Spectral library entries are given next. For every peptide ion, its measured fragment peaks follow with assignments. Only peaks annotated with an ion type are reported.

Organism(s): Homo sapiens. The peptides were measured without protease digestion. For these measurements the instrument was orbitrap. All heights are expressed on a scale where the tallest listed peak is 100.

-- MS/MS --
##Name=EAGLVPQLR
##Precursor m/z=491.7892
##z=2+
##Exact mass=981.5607
      peak        m/e  Rel. Int. annotation
-------------------------------------------
         1     70.064         20 immonium P
         2     72.082         13 immonium V
         3     84.045          3 immonium E-H2O
         4     86.097         34 immonium L/I
         5    102.056          4         a1
         6    143.118          5 internal GL-CO
         7    171.113          2 internal GL
         8    173.092         10         a2
         9    175.120          5         y1
        10    183.077          8     b2-H2O
        11    201.088          4         b2
        12    226.118          3 internal PQ
        13    242.150          2 internal QL
        14    258.109          6         b3
        15    306.696          2       y5++
        16    325.188         22 internal VPQ
        17    343.200          4         a4
        18    353.183         12     b4-H2O
        19    371.193          3         b4
        20    496.287          4     y4-NH3
        21    513.315        100         y4
        22    612.384         28         y5
        23    725.465          3         y6
        24    782.488         22         y7
Confidence in the match: high

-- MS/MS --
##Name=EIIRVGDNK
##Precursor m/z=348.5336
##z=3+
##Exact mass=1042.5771
      peak        m/e  Rel. Int. annotation
-------------------------------------------
         1     84.045          9 immonium E-H2O
         2     84.082         20 immonium K-NH3
         3     86.097        100 immonium L/I
         4     87.056          2 immonium N
         5     88.040          1 immonium D
         6    102.055          3         a1
         7    112.088          7 immonium R-NH3
         8    129.103         41     y1-H2O
         9    130.087         10     y1-NH3
        10    147.113         12         y1
        11    157.097          2 internal VG
        12    215.139          9         a2
        13    225.124          3     b2-H2O
        14    228.184          5 internal RV-CO
        15    243.144          2     y2-H2O
        16    244.129          8     y2-NH3
        17    247.658          4   b4-H2O++
        18    256.178          1 internal RV
        19    261.157         37         y2
        20    270.192          4 internal IR
        21    336.179          2   y6-NH3++
        22    338.209          2     b3-H2O
        23    376.182          4         y3
        24    392.228          1       b7++
        25    392.718          4   y7-NH3++
        26    428.226         39 internal RVGD
        27    433.204         12         y4
        28    494.310         28     b4-H2O
        29    532.270          3         y5
        30    688.376         56         y6
        31    801.458         40         y7
Confidence in the match: high

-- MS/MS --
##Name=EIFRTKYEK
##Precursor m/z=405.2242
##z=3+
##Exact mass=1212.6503
      peak        m/e  Rel. Int. annotation
-------------------------------------------
         1     84.045         21 immonium E-H2O
         2     84.081         77 immonium K-NH3
         3     86.097         54 immonium L/I
         4    102.055         17         a1
         5    112.087          7 immonium R-NH3
         6    120.081         59 immonium F
         7    129.102         74     y1-H2O
         8    130.087         35     y1-NH3
         9    136.076         41 immonium Y
        10    147.113         30         y1
        11    215.140         36         a2
        12    225.124          5     b2-H2O
        13    230.151          6 internal TK
        14    258.145         14     y2-H2O
        15    276.155          9         y2
        16    293.114          5 internal YE
        17    304.177          5 internal FR
        18    386.252         11 internal RTK
        19    412.736         16       y6++
        20    439.220         24         y3
        21    528.294         18     b4-H2O
        22    533.321         15 internal FRTK
        23    629.341         13     b5-H2O
        24    757.438         20     b6-H2O
        25    920.497         21     b7-H2O
        26    953.522         44     y7-H2O
        27    954.510         10     y7-NH3
        28    971.533        100         y7
        29   1049.541         14     b8-H2O
        30   1067.552         37         b8
        31   1084.625         21         y8
Confidence in the match: high

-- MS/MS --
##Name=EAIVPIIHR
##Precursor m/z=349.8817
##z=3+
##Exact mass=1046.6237
      peak        m/e  Rel. Int. annotation
-------------------------------------------
         1     84.045          4 immonium E-H2O
         2     86.097         39 immonium L/I
         3    102.056          3         a1
         4    110.072          1 immonium H
         5    157.134          3 internal AI-CO
         6    169.134          1 internal VP-CO
         7    173.092          3         a2
         8    175.120         13         y1
         9    183.077          5     b2-H2O
        10    183.150         19 internal PI-CO
        11    185.129          2 internal AI
        12    185.165         10 internal IV-CO
        13    197.129          2 internal VP
        14    211.145          8 internal PI
        15    213.160          2 internal IV
        16    295.152          1     y2-NH3
        17    312.178          8         y2
        18    324.228          1 internal PII
        19    425.263         41         y3
        20    538.347         25         y4
        21    635.399        100         y5
        22    734.468          7         y6
Confidence in the match: high

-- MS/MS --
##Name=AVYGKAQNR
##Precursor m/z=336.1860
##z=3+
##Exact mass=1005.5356
      peak        m/e  Rel. Int. annotation
-------------------------------------------
         1     72.082         55 immonium V
         2     84.045          2 immonium Q-NH3
         3     84.081          9 immonium K-NH3
         4    112.087          2 immonium R-NH3
         5    136.076         56 immonium Y
         6    143.118         83         a2
         7    171.113         14         b2
         8    175.120          8         y1
         9    186.124         17 internal GK
        10    200.103          1 internal AQ
        11    221.092          5 internal YG
        12    272.137          2     y2-NH3
        13    289.162          5         y2
        14    300.168          6   y5-NH3++
        15    328.680          2   y6-NH3++
        16    349.189          2 internal YGK
        17    400.194          2     y3-NH3
        18    410.211          5   y7-NH3++
        19    417.220         17         y3
        20    420.224          4 internal YGKA
        21    468.259          1       y8++
        22    471.232          3     y4-NH3
        23    488.258         78         y4
        24    599.326          1     y5-NH3
        25    616.353         44         y5
        26    656.352          5     y6-NH3
        27    673.374        100         y6
        28    836.439         74         y7
Confidence in the match: high

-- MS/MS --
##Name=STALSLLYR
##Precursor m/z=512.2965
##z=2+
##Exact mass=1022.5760
      peak        m/e  Rel. Int. annotation
-------------------------------------------
         1     74.061          7 immonium T
         2     86.097         44 immonium L/I
         3    112.088          2 immonium R-NH3
         4    136.076          3 immonium Y
         5    145.098          1 internal TA-CO
         6    157.134         11 internal AL-CO
         7    161.092         24         a2
         8    171.076         40     b2-H2O
         9    173.092          4 internal TA
        10    173.129          3 internal LS-CO
        11    175.119         15         y1
        12    185.128          5 internal AL
        13    189.087         22         b2
        14    201.123          5 internal LS
        15    242.114         49     b3-H2O
        16    260.124         16         b3
        17    272.162          1 internal ALS
        18    314.208          1 internal LSL
        19    321.158          6     y2-NH3
        20    338.183          9         y2
        21    434.239          2     y3-NH3
        22    451.269         16         y3
        23    564.352         20         y4
        24    633.374          1     y5-H2O
        25    651.383        100         y5
        26    764.467         53         y6
        27    835.499         78         y7
Confidence in the match: high